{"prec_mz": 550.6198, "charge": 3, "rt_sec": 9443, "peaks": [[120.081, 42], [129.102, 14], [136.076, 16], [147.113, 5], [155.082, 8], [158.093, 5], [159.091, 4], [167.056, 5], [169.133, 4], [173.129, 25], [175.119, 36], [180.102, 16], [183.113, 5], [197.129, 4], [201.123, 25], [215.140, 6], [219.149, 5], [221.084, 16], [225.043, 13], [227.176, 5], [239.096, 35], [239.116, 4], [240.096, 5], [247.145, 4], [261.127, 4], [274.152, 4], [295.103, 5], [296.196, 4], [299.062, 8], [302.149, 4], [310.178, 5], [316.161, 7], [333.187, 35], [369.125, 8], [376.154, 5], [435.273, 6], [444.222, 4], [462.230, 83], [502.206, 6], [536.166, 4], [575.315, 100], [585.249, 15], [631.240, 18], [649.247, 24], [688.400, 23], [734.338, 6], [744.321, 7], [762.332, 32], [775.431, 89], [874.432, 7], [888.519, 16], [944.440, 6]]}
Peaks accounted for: 575.32: y(5), 775.43: y(7), 462.23: y(4), 175.12: y(1), 333.19: y(3), 762.33: b(7), 173.13: int. LS-CO, 201.12: int. LS, 649.25: b(6), 688.40: y(6), 631.24: b(6)-H2O, 888.52: y(8), 585.25: b(6)-CH4SO, 316.16: y(3)-NH3, 744.32: b(7)-H2O, 734.34: a(7), 944.44: b(9)-H2O, 183.11: int. LS-H2O, 376.15: b(3), 227.18: int. IL, 158.09: y(1)-NH3, 444.22: y(4)-H2O, 261.13: b(2), 197.13: b(2)-CH4SO
Best match: LM[Oxidation]DGSEILSLLESAR, almost certain
Chemical formula: C69H120N18O26S | Calculated monoisotopic mass: 1648.8342 Da | Matched intensity: 69% | Cleavages seen: 10 of 14 | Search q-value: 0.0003 | Species: Mus musculus | Neutral mass: 1648.838 Da

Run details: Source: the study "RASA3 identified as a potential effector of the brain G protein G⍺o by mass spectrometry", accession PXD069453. The sample comes from Mus musculus. Sample details: material: whole brain lysate immunoprecipitate; treatment: anti-Gαo IP, GDP; dose: 100 µM nucleotide; extract: gel plug in-gel tryptic digest. The proteins were cleaved with trypsin. The instrument in this experiment was Q Exactive Plus.